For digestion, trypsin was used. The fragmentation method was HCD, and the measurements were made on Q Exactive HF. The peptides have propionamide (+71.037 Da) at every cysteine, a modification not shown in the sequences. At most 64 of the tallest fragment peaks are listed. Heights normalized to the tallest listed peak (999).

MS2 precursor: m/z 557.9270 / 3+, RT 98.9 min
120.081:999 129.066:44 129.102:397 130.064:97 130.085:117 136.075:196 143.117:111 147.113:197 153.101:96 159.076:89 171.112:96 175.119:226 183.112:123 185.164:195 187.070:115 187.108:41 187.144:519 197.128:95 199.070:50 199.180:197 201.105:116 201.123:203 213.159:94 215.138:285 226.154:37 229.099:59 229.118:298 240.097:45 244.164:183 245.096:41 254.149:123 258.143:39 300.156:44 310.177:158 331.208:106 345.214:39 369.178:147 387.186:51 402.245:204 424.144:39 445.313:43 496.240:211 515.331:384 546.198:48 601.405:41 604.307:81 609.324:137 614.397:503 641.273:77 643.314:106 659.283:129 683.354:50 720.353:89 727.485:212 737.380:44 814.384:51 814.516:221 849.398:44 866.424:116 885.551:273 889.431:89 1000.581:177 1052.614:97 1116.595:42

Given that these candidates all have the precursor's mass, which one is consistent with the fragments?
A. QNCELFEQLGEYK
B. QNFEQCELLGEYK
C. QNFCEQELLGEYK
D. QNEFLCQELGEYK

A. Matched b and y ion counts: 8 for A, 4 for B, 4 for C and 5 for D.

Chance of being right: 0.99
Labelled peaks: 120.081 -> Imm-F, 129.102 -> y(1)-H2O+, 496.240 -> y(4)+, 147.113 -> y(1)+, 136.075 -> Imm-Y, 310.177 -> y(2)+, 609.324 -> y(5)+, 659.283 -> b(5)+, 130.085 -> y(1)-NH3+, 866.424 -> y(7)+, 720.353 -> y(6)-NH3+, 641.273 -> b(5)-H2O+, 546.198 -> b(4)+, 737.380 -> y(6)+, 300.156 -> int(LGE), 849.398 -> y(7)-NH3+